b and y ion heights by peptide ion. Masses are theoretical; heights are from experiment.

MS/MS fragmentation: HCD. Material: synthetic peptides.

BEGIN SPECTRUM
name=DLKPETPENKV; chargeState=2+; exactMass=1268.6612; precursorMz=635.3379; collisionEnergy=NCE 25
m/z (Th) | Abundance | assignment
:-: | :-: | :-:
913.463 | 1.00 | y8
521.282 | 0.34 | y9++
577.824 | 0.32 | y10++
586.320 | 0.16 | y5
684.356 | 0.12 | b6
910.452 | 0.09 | b8
357.213 | 0.09 | b3
360.224 | 0.07 | y3
1024.495 | 0.07 | b9
687.367 | 0.06 | y6
583.309 | 0.05 | b5
246.181 | 0.05 | y2
457.235 | 0.05 | y8++
576.798 | 0.04 | b10++
229.118 | 0.04 | b2
1041.557 | 0.03 | y9
816.410 | 0.02 | y7
118.086 | 0.01 | y1
454.266 | 0.01 | b4
1152.589 | 0.01 | b10
781.409 | 0.01 | b7
END SPECTRUM

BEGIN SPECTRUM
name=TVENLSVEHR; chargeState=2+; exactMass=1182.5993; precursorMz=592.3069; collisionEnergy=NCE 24
m/z (Th) | Abundance | assignment
:-: | :-: | :-:
492.249 | 1.00 | y8++
627.321 | 0.87 | y5
983.490 | 0.75 | y8
201.123 | 0.58 | b2
854.448 | 0.36 | y7
441.220 | 0.22 | y3
740.405 | 0.21 | y6
557.293 | 0.20 | b5
312.178 | 0.19 | y2
540.289 | 0.18 | y4
541.783 | 0.16 | y9++
330.166 | 0.15 | b3
444.209 | 0.15 | b4
427.728 | 0.12 | y7++
175.119 | 0.10 | y1
1009.495 | 0.04 | b9
644.325 | 0.03 | b6
872.436 | 0.02 | b8
370.706 | 0.01 | y6++
743.393 | 0.01 | b7
1082.559 | 0.01 | y9
314.164 | 0.01 | y5++
END SPECTRUM

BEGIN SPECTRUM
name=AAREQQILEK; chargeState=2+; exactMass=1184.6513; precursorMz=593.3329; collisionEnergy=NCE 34
m/z (Th) | Abundance | assignment
:-: | :-: | :-:
797.426 | 1.00 | b7
684.342 | 0.98 | b6
910.510 | 0.71 | b8
1039.553 | 0.56 | b9
147.113 | 0.47 | y1
342.675 | 0.43 | b6++
276.155 | 0.37 | y2
389.239 | 0.29 | y3
556.284 | 0.19 | b5
399.217 | 0.15 | b7++
502.324 | 0.06 | y4
299.183 | 0.06 | b3
278.646 | 0.05 | b5++
428.225 | 0.05 | b4
887.483 | 0.04 | y7
143.081 | 0.03 | b2
455.759 | 0.03 | b8++
630.382 | 0.02 | y5
758.441 | 0.01 | y6
557.814 | 0.01 | y9++
520.280 | 0.01 | b9++
1043.584 | 0.01 | y8
END SPECTRUM

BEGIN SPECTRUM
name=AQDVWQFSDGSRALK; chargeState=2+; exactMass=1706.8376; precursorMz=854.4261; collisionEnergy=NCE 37
m/z (Th) | Abundance | assignment
:-: | :-: | :-:
315.130 | 1.00 | b3
980.516 | 0.70 | y9
631.389 | 0.57 | y6
1294.654 | 0.56 | y11
200.103 | 0.50 | b2
833.448 | 0.34 | y8
147.113 | 0.33 | y1
1108.575 | 0.20 | y10
414.198 | 0.10 | b4
260.197 | 0.06 | y2
END SPECTRUM

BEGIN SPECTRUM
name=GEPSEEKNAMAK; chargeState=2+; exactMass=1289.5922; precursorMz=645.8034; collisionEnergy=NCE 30
m/z (Th) | Abundance | assignment
:-: | :-: | :-:
552.771 | 1.00 | y10++
1104.535 | 0.08 | y10
147.113 | 0.06 | y1
920.451 | 0.05 | y8
187.071 | 0.05 | b2
1007.483 | 0.05 | y9
218.150 | 0.04 | y2
504.245 | 0.02 | y9++
791.408 | 0.02 | y7
END SPECTRUM

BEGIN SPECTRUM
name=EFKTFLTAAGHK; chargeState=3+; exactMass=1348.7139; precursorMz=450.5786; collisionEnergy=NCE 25
m/z (Th) | Abundance | assignment
:-: | :-: | :-:
584.315 | 1.00 | y6
483.267 | 0.90 | y5
412.230 | 0.69 | y4
292.661 | 0.41 | y6++
341.193 | 0.20 | y3
242.137 | 0.19 | y5++
147.113 | 0.16 | y1
653.329 | 0.16 | b5
537.309 | 0.12 | y10++
766.413 | 0.10 | b6
277.118 | 0.09 | b2
349.203 | 0.07 | y7++
697.399 | 0.06 | y7
206.619 | 0.06 | y4++
434.234 | 0.04 | b7++
422.737 | 0.03 | y8++
867.461 | 0.03 | b7
383.710 | 0.03 | b6++
END SPECTRUM

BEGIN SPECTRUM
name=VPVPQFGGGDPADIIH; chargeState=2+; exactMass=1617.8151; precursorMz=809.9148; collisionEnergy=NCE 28
m/z (Th) | Abundance | assignment
:-: | :-: | :-:
662.320 | 1.00 | y13++
156.077 | 0.66 | y1
665.362 | 0.34 | y6
197.128 | 0.31 | b2
269.161 | 0.22 | y2
1323.633 | 0.19 | y13
954.468 | 0.19 | b10
296.197 | 0.17 | b3
1098.521 | 0.11 | y11
951.453 | 0.09 | y10
1237.585 | 0.09 | b13
1463.753 | 0.07 | b15
711.854 | 0.07 | y14++
382.245 | 0.07 | y3
1350.669 | 0.06 | b14
760.381 | 0.06 | y15++
668.377 | 0.05 | b6
521.308 | 0.04 | b5
894.432 | 0.03 | y9
1422.701 | 0.03 | y14
497.272 | 0.03 | y4
393.250 | 0.02 | b4
725.398 | 0.01 | b7
613.794 | 0.01 | y12++
837.410 | 0.01 | y8
1226.580 | 0.01 | y12
1122.558 | 0.01 | b12
782.420 | 0.01 | b8
780.389 | 0.01 | y7
839.441 | 0.01 | b9
568.309 | 0.01 | y5
549.764 | 0.01 | y11++
476.230 | 0.01 | y10++
END SPECTRUM

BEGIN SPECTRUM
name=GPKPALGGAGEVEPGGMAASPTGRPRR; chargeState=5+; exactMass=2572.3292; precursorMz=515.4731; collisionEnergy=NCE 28
m/z (Th) | Abundance | assignment
:-: | :-: | :-:
470.918 | 1.00 | y14+++
705.873 | 0.42 | y14++
534.805 | 0.20 | y10++
678.393 | 0.15 | b8
499.286 | 0.14 | y9++
657.346 | 0.10 | y13++
451.266 | 0.09 | b5
564.350 | 0.09 | b6
463.768 | 0.07 | y8++
608.976 | 0.07 | y18+++
339.700 | 0.07 | b8++
749.430 | 0.06 | b9
628.836 | 0.05 | y12++
468.251 | 0.05 | b11++
770.394 | 0.05 | y15++
621.372 | 0.05 | b7
175.119 | 0.05 | y1
513.932 | 0.04 | y15+++
420.252 | 0.04 | y7++
375.219 | 0.04 | b9++
283.176 | 0.04 | b3
600.325 | 0.03 | y11++
155.081 | 0.03 | b2
438.567 | 0.03 | y13+++
311.190 | 0.03 | b7++
935.495 | 0.03 | b11
806.452 | 0.02 | b10
546.955 | 0.02 | y16+++
403.730 | 0.02 | b10++
819.928 | 0.02 | y16++
356.872 | 0.02 | y10+++
670.669 | 0.02 | y21+++
419.560 | 0.02 | y12+++
400.552 | 0.01 | y11+++
517.785 | 0.01 | b12++
651.662 | 0.01 | y20+++
589.969 | 0.01 | y17+++
309.514 | 0.01 | y8+++
280.503 | 0.01 | y7+++
333.193 | 0.01 | y9+++
632.655 | 0.01 | y19+++
282.679 | 0.01 | b6++
428.273 | 0.01 | y3
1034.563 | 0.01 | b12
659.344 | 0.01 | b15++
753.375 | 0.01 | b17++
708.364 | 0.01 | y22+++
687.854 | 0.01 | b16++
1163.605 | 0.01 | b13
912.960 | 0.01 | y18++
380.229 | 0.01 | b4
371.725 | 0.01 | y6++
214.640 | 0.01 | y3++
END SPECTRUM

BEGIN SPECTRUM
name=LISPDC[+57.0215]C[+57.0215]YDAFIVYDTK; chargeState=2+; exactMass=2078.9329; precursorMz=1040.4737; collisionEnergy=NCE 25
m/z (Th) | Abundance | assignment
:-: | :-: | :-:
883.874 | 1.00 | y14++
927.390 | 0.98 | y15++
526.251 | 0.16 | y4
625.319 | 0.14 | y5
227.175 | 0.09 | b2
248.160 | 0.08 | y2
1766.740 | 0.07 | y14
314.207 | 0.06 | b3
363.187 | 0.06 | y3
1071.536 | 0.06 | y9
738.403 | 0.06 | y6
1234.599 | 0.06 | y10
1554.660 | 0.06 | y12
1554.697 | 0.06 | b13
1394.630 | 0.05 | y11
956.509 | 0.05 | y8
1853.772 | 0.05 | y15
885.472 | 0.05 | y7
777.834 | 0.04 | y12++
1669.687 | 0.03 | y13
1342.544 | 0.03 | b11
1455.628 | 0.02 | b12
983.932 | 0.02 | y16++
147.113 | 0.02 | y1
1195.476 | 0.01 | b10
1124.439 | 0.01 | b9
686.318 | 0.01 | b6
846.348 | 0.01 | b7
1009.412 | 0.01 | b8
835.347 | 0.01 | y13++
1832.787 | 0.01 | b15
1717.760 | 0.01 | b14
411.260 | 0.01 | b4
END SPECTRUM